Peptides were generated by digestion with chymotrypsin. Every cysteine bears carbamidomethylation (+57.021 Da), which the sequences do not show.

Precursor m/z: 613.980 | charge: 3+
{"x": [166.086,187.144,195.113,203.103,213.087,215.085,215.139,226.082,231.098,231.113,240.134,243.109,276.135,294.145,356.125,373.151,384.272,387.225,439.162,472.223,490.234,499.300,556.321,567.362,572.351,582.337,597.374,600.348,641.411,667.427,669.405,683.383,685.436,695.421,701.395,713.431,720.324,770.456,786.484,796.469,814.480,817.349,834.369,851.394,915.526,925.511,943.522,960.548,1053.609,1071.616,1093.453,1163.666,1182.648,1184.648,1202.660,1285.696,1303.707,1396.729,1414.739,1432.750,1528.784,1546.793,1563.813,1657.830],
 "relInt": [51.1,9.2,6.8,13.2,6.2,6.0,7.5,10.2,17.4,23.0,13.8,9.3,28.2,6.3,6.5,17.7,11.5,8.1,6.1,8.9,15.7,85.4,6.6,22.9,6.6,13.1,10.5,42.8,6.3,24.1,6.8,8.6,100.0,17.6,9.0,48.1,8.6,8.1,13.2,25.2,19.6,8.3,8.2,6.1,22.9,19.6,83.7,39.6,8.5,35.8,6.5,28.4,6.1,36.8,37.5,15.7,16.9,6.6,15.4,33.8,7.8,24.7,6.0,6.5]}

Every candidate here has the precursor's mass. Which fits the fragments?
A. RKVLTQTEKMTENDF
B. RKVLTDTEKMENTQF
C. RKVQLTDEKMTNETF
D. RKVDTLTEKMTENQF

The answer is D, RKVDTLTEKMTENQF.

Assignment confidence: near certain, 99%
Peak identities:
mz,ion
166.09,y1
187.14,internal TL-28
203.10,internal TE-28
213.09,internal TE-18
215.14,internal TL
231.10,internal TE
243.11,internal NQ
276.14,y2-18
294.15,y2
384.27,b3
490.23,internal TEKM
499.30,b4
572.35,a5
582.34,b5-18
600.35,b5
685.44,a6
695.42,b6-18
713.43,b6
720.32,y12-17^2+
786.48,a7
796.47,b7-18
814.48,b7
915.53,a8
925.51,b8-18
943.52,b8
1053.61,b9-18
1071.62,b9
1184.65,b10-18
1202.66,b10
1285.70,b11-18
1303.71,b11
1414.74,b12-18
1432.75,b12
1528.78,b13-18
1546.79,b13
1657.83,b14-17